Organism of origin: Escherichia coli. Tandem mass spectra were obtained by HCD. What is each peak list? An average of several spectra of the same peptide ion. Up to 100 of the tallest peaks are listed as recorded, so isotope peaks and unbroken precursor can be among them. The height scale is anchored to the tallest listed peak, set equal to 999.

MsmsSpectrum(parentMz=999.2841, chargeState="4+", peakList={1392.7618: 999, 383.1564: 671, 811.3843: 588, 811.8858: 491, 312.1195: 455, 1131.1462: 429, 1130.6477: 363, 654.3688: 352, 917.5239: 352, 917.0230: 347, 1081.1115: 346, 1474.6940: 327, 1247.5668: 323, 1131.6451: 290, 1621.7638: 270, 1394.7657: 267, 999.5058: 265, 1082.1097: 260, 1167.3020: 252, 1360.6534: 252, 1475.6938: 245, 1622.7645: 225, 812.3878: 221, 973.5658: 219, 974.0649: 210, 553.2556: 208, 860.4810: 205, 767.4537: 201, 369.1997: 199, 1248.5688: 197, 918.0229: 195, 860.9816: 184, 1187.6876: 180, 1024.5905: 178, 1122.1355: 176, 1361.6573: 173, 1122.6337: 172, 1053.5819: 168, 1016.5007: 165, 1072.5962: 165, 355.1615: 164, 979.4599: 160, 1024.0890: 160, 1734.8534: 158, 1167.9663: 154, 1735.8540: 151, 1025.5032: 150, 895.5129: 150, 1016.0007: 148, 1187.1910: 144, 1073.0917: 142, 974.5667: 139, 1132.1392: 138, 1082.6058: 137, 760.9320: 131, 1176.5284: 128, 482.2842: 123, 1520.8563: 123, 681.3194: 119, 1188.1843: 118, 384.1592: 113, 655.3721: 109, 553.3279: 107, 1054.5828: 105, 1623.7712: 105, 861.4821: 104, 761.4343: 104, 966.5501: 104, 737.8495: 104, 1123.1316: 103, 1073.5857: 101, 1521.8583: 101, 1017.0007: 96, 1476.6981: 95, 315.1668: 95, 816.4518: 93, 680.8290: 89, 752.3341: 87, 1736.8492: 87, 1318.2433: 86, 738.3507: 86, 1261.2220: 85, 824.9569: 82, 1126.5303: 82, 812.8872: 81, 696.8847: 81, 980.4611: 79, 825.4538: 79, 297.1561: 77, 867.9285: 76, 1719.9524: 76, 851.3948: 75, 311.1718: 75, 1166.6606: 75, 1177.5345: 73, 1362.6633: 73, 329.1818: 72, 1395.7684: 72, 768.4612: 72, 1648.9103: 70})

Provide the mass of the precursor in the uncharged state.
Evaluating 4 × (m/z − 1.00728) gives 3993.107 Da.

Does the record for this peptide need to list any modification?
Yes, specifically cyclisation to pyroglutamate on Q1.

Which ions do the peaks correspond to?
- 369.1997: y3 +GHR
- 482.2842: y4 +I
- 654.3688: y6 +TA
- 767.4537: y7 +L
- 895.5129: y8 +Q
- 966.5501: y9 +A
- 1053.5819: y10 +S
- 1166.6606: y11 +L
- 1392.7618: y13 +PE
- 696.8847: y13++
- 1520.8563: y14 +K
- 760.9320: y14++
- 1648.9103: y15 +Q
- 824.9569: y15++
- 1719.9524: y16 +A
- 860.4810: y16++
- 917.0230: y17++ +L
- 973.5658: y18++ +I
- 1024.0890: y19++ +T
- 1081.1115: y20++ +N
- 1130.6477: y21++ +V
- 1187.1910: y22++ +I
- 312.1195: b3 +Q[-17.0265]EA
- 383.1564: b4 +A
- 681.3194: b8
- 1176.5284: b13
- 1247.5668: b14 +A
- 1360.6534: b15 +L
- 680.8290: b15++
- 1474.6940: b16 +N
- 737.8495: b16++
- 1621.7638: b17 +F
- 811.3843: b17++
- 1734.8534: b18 +I
- 867.9285: b18++
- 816.4518: y15-NH3++
- 1072.5962: y20-NH3++
- 1122.1355: y21-NH3++
- 1016.0007: b21-H2O++
- 355.1615: a4
- 297.1561: int VNT-H2O
- 311.1718: int NTI-H2O
- 315.1668: int VNT
- 329.1818: int NTI
- 384.1592: b4 iso1
- 655.3721: y6 iso1
- 738.3507: b16++ iso1
- 761.4343: y14++ iso1
- 768.4612: y7 iso1
- 811.8858: b17++ iso1
- 812.3878: b17++ iso2
- 812.8872: b17++ iso3
- 825.4538: y15++ iso1
- 860.9816: y16++ iso1
- 861.4821: y16++ iso2
- 917.5239: y17++ iso1
- 918.0229: y17++ iso2
- 974.0649: y18++ iso1
- 974.5667: y18++ iso2
- 1016.5007: b21-H2O++ iso1
- 1017.0007: b21-H2O++ iso2
- 1024.5905: y19++ iso1
- 1054.5828: y10 iso1
- 1073.0917: y20-NH3++ iso1
- 1073.5857: y20-NH3++ iso2
- 1122.6337: y21-NH3++ iso1
- 1123.1316: y21-NH3++ iso2
- 1131.1462: y21++ iso1
- 1131.6451: y21++ iso2
- 1132.1392: y21++ iso3
- 1177.5345: b13 iso1
- 1187.6876: y22++ iso1
- 1188.1843: y22++ iso2
- 1248.5688: b14 iso1
- 1361.6573: b15 iso1
- 1362.6633: b15 iso2
- 1475.6938: b16 iso1
- 1476.6981: b16 iso2
- 1521.8583: y14 iso1
- 1622.7645: b17 iso1
- 1623.7712: b17 iso2
- 1735.8540: b18 iso1
- 1736.8492: b18 iso2

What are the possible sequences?
Q[-17.0265]EAALGAGAAHSEALNFIVNTILAQKPELSAQLTAIGHR
Certainty: 0.99

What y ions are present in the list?
y3, y4, y6, y7, y8, y9, y10, y11, y13, y14, y15, y16, y17, y18, y19, y20, y21 and y22.

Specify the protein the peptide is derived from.
Acetate kinase (ackA, P0A6A3), residues 53 to 91.

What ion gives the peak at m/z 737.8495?
The m/z 737.8495 peak is b16++, meaning the first 16 residues (QEAALGAGAAHSEALN), charge 2+.

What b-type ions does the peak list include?
b3, b4, b8, b13, b14, b15, b16, b17 and b18.